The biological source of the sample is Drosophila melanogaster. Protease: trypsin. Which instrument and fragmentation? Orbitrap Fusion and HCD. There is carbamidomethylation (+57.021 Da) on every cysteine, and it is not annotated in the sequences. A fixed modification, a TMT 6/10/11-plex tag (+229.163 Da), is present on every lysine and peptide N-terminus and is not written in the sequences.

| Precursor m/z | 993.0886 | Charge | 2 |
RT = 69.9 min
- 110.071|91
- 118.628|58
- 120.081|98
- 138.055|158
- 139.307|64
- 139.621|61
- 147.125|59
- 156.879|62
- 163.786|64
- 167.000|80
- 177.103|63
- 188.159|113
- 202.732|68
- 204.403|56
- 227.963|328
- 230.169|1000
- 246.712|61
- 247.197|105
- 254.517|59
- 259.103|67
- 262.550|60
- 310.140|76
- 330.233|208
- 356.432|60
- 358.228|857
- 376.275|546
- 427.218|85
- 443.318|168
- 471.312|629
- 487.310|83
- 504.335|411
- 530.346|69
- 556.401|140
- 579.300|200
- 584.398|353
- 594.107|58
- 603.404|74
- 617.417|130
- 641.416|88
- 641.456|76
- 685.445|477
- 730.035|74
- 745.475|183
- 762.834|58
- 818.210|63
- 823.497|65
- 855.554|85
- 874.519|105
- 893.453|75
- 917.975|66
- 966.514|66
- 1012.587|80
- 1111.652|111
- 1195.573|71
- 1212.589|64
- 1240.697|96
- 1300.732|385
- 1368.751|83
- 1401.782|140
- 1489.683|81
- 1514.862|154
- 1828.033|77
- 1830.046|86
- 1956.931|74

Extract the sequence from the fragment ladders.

Precursor m/z 993.0886, charge 2+, neutral mass 1984.163 Da.

y ions read from the C-terminal end; the starting point is water plus a proton (19.018):
y1 376.275: +357.257 = K(+229.16)
y2 504.335: +128.060 = Q
y3 617.417: +113.082 = L/I
y4 745.475: +128.058 = Q
y5 874.519: +129.044 = E
y ion 1300.732: +426.213 = a gap (residues unknown)
y ion 1401.782: +101.050 = T
y ion 1514.862: +113.080 = L/I
From: last y ion; to: whole peptide (MH+); difference: 470.31 = a mass that would fit L/I + Q, after taking off the terminal +229.16

b ions: N-terminus first, starting mass one proton (1.007):
b1 358.228: +357.221 = Q with the terminal +229.16
b2 471.312: +113.084 = L/I
b3 584.398: +113.086 = L/I
b4 685.445: +101.047 = T
b ion 1012.587: +327.142 = a gap (residues unknown)
b ion 1111.652: +99.065 = V
b ion 1240.697: +129.045 = E
b ion 1368.751: +128.054 = Q
MH+ - H2O - last b ion: 598.41 = a gap (residues unknown)

So far the sequence reads QLLT[gap 327.142]VEQLQK, with masses in place of the unread parts. Each L may be isoleucine.

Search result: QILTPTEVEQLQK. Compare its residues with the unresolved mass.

327.142: PTE, 327.143 by calculation
The peptide's calculated mass is 1984.161 Da.

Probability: 0.99
Ions assigned:
- 230.169: whole tag
- 330.233: a1
- 358.228: b1
- 376.275: y1
- 427.218: internal PTEV
- 443.318: a2
- 471.312: b2
- 487.310: y2-NH3
- 504.335: y2
- 556.401: a3
- 584.398: b3
- 617.417: y3
- 685.445: b4
- 745.475: y4
- 874.519: y5
- 1012.587: b7
- 1111.652: b8
- 1240.697: b9
- 1300.732: y9
- 1368.751: b10
- 1401.782: y10
- 1514.862: y11